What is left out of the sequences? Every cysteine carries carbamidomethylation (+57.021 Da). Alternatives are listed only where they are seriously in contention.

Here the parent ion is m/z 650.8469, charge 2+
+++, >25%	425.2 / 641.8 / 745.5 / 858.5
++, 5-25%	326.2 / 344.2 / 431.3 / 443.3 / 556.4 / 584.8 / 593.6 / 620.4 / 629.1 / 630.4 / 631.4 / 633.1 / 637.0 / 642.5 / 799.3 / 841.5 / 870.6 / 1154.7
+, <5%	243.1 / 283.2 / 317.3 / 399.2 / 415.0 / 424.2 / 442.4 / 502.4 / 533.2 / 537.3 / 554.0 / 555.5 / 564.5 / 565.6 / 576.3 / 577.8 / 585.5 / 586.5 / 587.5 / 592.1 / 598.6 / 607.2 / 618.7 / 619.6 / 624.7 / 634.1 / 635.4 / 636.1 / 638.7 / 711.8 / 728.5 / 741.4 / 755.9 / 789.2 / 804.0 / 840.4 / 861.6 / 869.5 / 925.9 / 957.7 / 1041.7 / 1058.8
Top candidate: [Carbamyl]-AQTVINEANGLK (0.90)
PTMs: carbamylation on the N-terminus
Elemental formula: C54H93N17O20
Precursor error: +0.7 ppm
Backbone bonds with an ion: 8 of 11
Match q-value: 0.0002
Protein match: Peptide chain release factor 2 (prfB, P28367)
Location: 52-63
Precursor neutral mass: 1299.679 Da
Assignments: y3+ (317.3), b3-H2O+ (326.2), b3+ (344.2), b4-H2O+ (425.2), y4+ (431.3), b4+ (443.3), y5+ (502.4), b5+ (556.4), prec-H2O++ (641.8), y7-NH3+ (728.5), y7+ (745.5), y8-NH3+ (841.5), y8+ (858.5), b8+ (870.6), y9+ (957.7), y10+ (1058.8), b11+ (1154.7)

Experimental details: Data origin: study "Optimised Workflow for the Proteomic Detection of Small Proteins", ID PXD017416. The analysed material came from Bacillus subtilis subsp. subtilis str. 168. Recorded for this sample: strain: 168 trp+; material: cells; extract: Lys-C digest; method: LTQ Orbitrap Elite, CID. Fragmentation technique: CID. The fragment scans are low resolution (about ±0.5 m/z).